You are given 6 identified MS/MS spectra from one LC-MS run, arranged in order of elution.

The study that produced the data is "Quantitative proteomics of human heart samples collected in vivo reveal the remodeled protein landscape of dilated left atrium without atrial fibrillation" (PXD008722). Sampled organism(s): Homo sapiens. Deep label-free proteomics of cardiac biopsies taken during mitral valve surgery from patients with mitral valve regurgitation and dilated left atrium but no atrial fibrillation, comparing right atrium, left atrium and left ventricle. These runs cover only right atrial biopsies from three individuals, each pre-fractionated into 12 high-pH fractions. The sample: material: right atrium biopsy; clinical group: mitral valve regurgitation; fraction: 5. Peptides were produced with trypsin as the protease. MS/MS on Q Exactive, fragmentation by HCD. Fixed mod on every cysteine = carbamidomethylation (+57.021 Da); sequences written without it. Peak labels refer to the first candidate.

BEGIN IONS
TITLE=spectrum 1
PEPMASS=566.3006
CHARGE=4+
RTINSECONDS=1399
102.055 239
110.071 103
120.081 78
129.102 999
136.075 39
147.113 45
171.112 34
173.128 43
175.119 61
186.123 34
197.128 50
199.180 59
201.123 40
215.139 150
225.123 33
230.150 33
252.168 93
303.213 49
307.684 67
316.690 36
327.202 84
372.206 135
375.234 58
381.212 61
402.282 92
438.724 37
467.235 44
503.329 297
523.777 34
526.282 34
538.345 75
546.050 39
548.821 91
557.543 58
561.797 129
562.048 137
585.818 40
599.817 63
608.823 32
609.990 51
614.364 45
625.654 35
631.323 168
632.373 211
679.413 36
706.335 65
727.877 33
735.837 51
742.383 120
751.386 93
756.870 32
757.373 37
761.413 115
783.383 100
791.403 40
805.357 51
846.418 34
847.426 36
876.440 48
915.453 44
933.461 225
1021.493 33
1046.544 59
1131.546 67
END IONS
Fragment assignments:
147.11 y1
303.21 y2
402.28 y3
503.33 y4
252.17 y4^2+
632.37 y5
316.69 y5^2+
761.41 y6
381.21 y6^2+
876.44 y7
438.72 y7^2+
933.46 y8
467.24 y8^2+
1046.54 y9
523.78 y9^2+
783.38 y13^2+
847.43 y14^2+
631.32 y16^3+
608.82 b10^2+
751.39 b13^2+
129.10 y1-18
614.36 y5-18
307.68 y5-18^2+
372.21 y6-18^2+
915.45 y8-18
225.12 b2-18
679.41 b6-18
526.28 b9-18^2+
599.82 b10-18^2+
742.38 b13-18^2+
102.06 a1
215.14 a2
561.80 prec-18^4+
562.05 prec-17^4+
171.11 int LG
173.13 int TV-28
201.12 int TV
230.15 int TK
327.20 int KPT
120.08 imm F
First choice: ELKPTKPM(ox)QFLGDEETVRK - 0.99
Monoisotopic mass: 2261.1726 Da; Matched intensity: 78%; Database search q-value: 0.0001; From protein: Phosphoglycerate mutase 2 (PGAM2, P15259)

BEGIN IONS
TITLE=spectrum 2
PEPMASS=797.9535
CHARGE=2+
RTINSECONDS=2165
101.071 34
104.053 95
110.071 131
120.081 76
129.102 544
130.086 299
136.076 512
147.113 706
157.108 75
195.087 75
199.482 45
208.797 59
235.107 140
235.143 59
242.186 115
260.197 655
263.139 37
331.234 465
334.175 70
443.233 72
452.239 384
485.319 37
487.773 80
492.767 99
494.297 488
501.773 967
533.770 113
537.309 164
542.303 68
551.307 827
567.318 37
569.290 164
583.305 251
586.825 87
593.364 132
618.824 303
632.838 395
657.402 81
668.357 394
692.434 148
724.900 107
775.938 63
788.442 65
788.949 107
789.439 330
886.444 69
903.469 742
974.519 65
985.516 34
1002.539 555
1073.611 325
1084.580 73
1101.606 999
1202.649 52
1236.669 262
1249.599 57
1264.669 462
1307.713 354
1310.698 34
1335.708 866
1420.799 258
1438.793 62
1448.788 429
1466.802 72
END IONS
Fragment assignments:
147.11 y1
260.20 y2
331.23 y3
494.30 y4
593.36 y5
692.43 y6
1310.70 y12
1438.79 y13
485.32 b4
657.40 b6
788.44 b7
903.47 b8
452.24 b8^2+
1002.54 b9
501.77 b9^2+
1101.61 b10
551.31 b10^2+
1264.67 b11
632.84 b11^2+
1335.71 b12
668.36 b12^2+
1448.79 b13
724.90 b13^2+
129.10 y1-18
130.09 y1-17
242.19 y2-18
886.44 b8-17
443.23 b8-18^2+
985.52 b9-17
492.77 b9-18^2+
1084.58 b10-17
542.30 b10-18^2+
1073.61 a10
1236.67 a11
1307.71 a12
1420.80 a13
788.95 prec-18^2+
789.44 prec-17^2+
235.11 int YA
235.14 int VY-28
263.14 int VY
334.18 int VYA
104.05 imm M
136.08 imm Y
First choice: RKTVTAMDVVYALK - 0.99
Monoisotopic mass: 1593.8912 Da; Matched intensity: 87%; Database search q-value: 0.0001; From protein: Histone H4 (H4C1, P62805)

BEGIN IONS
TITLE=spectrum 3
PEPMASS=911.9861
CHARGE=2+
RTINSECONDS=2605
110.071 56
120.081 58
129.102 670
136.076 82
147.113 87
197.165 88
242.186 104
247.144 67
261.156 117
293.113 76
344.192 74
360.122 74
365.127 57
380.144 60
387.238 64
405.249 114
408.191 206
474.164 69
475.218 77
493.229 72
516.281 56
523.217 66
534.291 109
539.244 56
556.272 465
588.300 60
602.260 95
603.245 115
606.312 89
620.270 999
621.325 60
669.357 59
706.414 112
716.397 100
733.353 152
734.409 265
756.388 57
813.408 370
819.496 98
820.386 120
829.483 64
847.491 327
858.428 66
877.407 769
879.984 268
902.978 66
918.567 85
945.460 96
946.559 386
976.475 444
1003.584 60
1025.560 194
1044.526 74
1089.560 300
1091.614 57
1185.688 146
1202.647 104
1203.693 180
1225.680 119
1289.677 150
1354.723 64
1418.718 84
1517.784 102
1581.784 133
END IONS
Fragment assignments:
147.11 y1
261.16 y2
408.19 y3
523.22 y4
620.27 y5
733.35 y6
820.39 y7
877.41 y8
976.48 y9
1089.56 y10
1202.65 y11
1289.68 y12
1418.72 y13
1581.78 y14
242.19 b2
405.25 b3
534.29 b4
621.33 b5
734.41 b6
847.49 b7
946.56 b8
1003.58 b9
1203.69 b11
129.10 y1-18
344.19 y3-64
556.27 y5-64
602.26 y5-18
603.25 y5-17
669.36 y6-64
756.39 y7-64
813.41 y8-64
1025.56 y10-64
1225.68 y12-64
1354.72 y13-64
1517.78 y14-64
387.24 b3-18
516.28 b4-18
716.40 b6-18
829.48 b7-18
1185.69 b11-18
706.41 a6
819.50 a7
918.57 a8
879.98 prec-64^2+
902.98 prec-18^2+
293.11 int YE
360.12 int PDM(ox)
380.14 int YES
474.16 int PDM(ox)N
493.23 int LYES
136.08 imm Y
First choice: KLYESLLVGSLPDM(ox)NK - 0.99
Monoisotopic mass: 1821.9546 Da; Matched intensity: 91%; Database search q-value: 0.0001; From protein: Glycogen [starch] synthase, muscle (GYS1, P13807)

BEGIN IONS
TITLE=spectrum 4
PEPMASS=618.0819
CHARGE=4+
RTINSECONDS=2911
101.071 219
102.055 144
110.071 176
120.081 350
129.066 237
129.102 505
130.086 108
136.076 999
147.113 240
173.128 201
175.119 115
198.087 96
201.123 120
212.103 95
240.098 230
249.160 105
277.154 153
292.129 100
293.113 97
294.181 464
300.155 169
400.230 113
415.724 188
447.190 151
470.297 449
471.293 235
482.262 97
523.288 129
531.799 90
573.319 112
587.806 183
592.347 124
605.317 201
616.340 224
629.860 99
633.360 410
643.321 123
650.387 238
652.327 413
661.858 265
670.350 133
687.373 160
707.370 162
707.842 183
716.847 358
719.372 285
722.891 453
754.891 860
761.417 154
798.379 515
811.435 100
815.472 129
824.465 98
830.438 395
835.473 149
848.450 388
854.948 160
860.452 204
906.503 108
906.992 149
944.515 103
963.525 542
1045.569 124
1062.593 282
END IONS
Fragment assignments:
147.11 y1
294.18 y2
592.35 y5
707.37 y6
835.47 y7
906.50 y8
963.53 y9
482.26 y9^2+
1062.59 y10
531.80 y10^2+
605.32 y11^2+
661.86 y12^2+
719.37 y13^2+
754.89 y14^2+
811.44 y15^2+
854.95 y16^2+
470.30 b4
633.36 b5
761.42 b6
848.45 b7
129.10 y1-18
130.09 y1-17
277.15 y2-17
1045.57 y10-17
523.29 y10-17^2+
573.32 y11-64^2+
629.86 y12-64^2+
687.37 y13-64^2+
722.89 y14-64^2+
830.44 b7-18
415.72 b7-18^2+
944.52 b8-17
129.07 int GA
173.13 int SI-28
201.12 int SI
292.13 int YQ
300.16 int IAD
447.19 int ADLM(ox)
101.07 imm Q
102.06 imm E
120.08 imm F
136.08 imm Y
First choice: KLEVYQSIADLM(ox)VGAKDQAVFK - 0.99
Monoisotopic mass: 2468.2985 Da; Matched intensity: 72%; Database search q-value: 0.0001; From protein: Myosin-binding protein C, cardiac-type (MYBPC3, Q14896)

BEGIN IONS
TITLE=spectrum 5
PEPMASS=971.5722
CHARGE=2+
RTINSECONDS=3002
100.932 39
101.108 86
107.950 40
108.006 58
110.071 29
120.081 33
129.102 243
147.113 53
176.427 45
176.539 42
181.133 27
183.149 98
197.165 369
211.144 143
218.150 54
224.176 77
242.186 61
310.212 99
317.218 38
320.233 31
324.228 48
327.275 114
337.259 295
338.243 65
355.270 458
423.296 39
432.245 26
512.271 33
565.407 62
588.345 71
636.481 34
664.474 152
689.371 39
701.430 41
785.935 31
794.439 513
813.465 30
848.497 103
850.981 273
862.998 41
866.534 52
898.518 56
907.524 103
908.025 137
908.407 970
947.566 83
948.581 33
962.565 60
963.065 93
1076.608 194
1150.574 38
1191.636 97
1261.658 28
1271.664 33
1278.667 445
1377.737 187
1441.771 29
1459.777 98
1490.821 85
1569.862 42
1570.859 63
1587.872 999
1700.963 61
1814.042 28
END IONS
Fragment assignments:
147.11 y1
218.15 y2
317.22 y3
432.25 y4
588.35 y5
701.43 y6
848.50 y7
947.57 y8
1076.61 y9
1191.64 y10
1278.67 y11
1377.74 y12
689.37 y12^2+
1490.82 y13
1587.87 y14
794.44 y14^2+
1700.96 y15
850.98 y15^2+
1814.04 y16
907.52 y16^2+
242.19 b2
355.27 b3
565.41 b5
664.47 b6
866.53 b8
813.47 b14^2+
863.00 b15^2+
898.52 b16^2+
129.10 y1-18
1569.86 y14-18
1570.86 y14-17
224.18 b2-18
337.26 b3-18
338.24 b3-17
101.11 a1
327.28 a3
636.48 a6
962.57 prec-18^2+
963.07 prec-17^2+
183.15 int LP-28
211.14 int LP
310.21 int PLV
324.23 int LLP
423.30 int LPLV
512.27 int PLVSD
120.08 imm F
908.03 y16^2+ iso1
First choice: KLLPLVSDEVFIRDVAK - 0.99
Monoisotopic mass: 1941.1299 Da; Matched intensity: 76%; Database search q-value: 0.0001; From protein: Glycogen phosphorylase, brain form (PYGB, P11216)

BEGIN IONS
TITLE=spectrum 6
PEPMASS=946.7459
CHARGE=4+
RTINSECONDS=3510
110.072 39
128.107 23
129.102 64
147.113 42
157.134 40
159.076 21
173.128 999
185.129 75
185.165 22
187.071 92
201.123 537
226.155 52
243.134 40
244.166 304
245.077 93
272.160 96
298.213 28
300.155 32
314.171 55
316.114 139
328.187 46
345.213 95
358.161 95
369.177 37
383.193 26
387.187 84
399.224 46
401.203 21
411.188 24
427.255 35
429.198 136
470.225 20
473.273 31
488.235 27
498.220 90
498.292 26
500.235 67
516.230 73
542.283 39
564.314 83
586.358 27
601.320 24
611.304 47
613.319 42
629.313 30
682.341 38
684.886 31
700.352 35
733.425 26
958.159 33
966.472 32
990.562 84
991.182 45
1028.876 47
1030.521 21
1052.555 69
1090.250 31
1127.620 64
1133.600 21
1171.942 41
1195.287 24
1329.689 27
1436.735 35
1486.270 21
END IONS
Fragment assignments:
147.11 y1
244.17 y2
345.21 y3
473.27 y4
586.36 y5
733.43 y6
990.56 y9
1127.62 y10
564.31 y10^2+
684.89 y12^2+
966.47 y17^2+
1030.52 y18^2+
1329.69 y23^2+
1436.74 y25^2+
958.16 y25^3+
1486.27 y26^2+
991.18 y26^3+
1028.88 y27^3+
1052.56 y28^3+
1090.25 y29^3+
1195.29 y32^3+
201.12 b2
272.16 b3
387.19 b4
516.23 b5
629.31 b6
700.35 b7
129.10 y1-18
226.16 y2-18
328.19 y3-17
369.18 b4-18
498.22 b5-18
611.30 b6-18
682.34 b7-18
173.13 a2
488.24 a5
601.32 a6
157.13 int LA-28
159.08 int AD-28
185.13 int LA
187.07 int AD
243.13 int EL
245.08 int DE
298.21 int LAL
300.16 int LAD
314.17 int ELA
316.11 int ADE
358.16 int DEL
399.22 int ALVD
427.26 int ELAL
429.20 int LADE
110.07 imm H
First choice: SLADELALVDVLEDKLKGEMMDLQHGSLFLQTPK - 0.99
Monoisotopic mass: 3782.9474 Da; Matched intensity: 92%; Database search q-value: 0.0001; From protein: L-lactate dehydrogenase B chain (LDHB, P07195)